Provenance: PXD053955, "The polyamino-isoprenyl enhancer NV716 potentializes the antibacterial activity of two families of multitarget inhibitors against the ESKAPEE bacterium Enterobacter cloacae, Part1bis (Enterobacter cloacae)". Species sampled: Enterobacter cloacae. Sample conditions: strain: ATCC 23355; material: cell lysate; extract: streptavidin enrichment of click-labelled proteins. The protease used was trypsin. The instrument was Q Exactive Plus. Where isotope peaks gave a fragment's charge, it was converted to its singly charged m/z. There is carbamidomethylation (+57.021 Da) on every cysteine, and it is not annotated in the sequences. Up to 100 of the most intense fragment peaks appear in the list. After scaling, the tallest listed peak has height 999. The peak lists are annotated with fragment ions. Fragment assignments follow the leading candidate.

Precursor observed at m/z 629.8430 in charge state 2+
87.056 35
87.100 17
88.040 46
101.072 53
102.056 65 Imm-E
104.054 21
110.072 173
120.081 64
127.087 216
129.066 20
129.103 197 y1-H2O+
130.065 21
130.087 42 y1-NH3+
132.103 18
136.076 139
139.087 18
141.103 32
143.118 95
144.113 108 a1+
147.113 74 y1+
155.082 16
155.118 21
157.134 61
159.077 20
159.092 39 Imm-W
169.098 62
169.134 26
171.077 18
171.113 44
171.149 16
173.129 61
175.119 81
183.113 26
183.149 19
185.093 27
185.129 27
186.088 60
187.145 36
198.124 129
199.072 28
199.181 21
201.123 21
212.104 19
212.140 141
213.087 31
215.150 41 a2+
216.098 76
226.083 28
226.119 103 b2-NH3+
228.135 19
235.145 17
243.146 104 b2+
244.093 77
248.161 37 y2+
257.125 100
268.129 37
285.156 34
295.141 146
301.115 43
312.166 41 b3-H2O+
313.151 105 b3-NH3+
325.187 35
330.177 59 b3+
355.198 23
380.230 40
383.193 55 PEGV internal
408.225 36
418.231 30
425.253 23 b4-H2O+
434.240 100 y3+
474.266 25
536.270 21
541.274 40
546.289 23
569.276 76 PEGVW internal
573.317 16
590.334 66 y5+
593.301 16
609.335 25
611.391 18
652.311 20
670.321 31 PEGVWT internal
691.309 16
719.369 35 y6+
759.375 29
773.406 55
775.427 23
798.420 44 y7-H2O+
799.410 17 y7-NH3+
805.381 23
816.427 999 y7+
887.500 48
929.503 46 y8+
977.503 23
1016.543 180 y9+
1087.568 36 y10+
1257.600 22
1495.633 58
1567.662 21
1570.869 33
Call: K[Carbamyl]ASIPEGVWTK
Confidence: 90%
Modifications: carbamylation on K1; Formula: C57H91N15O17; Calculated monoisotopic mass: 1257.6717 Da; Error: -0.2 ppm; Precursor neutral mass: 1257.671 Da; Stretches of unproven order: G7-V8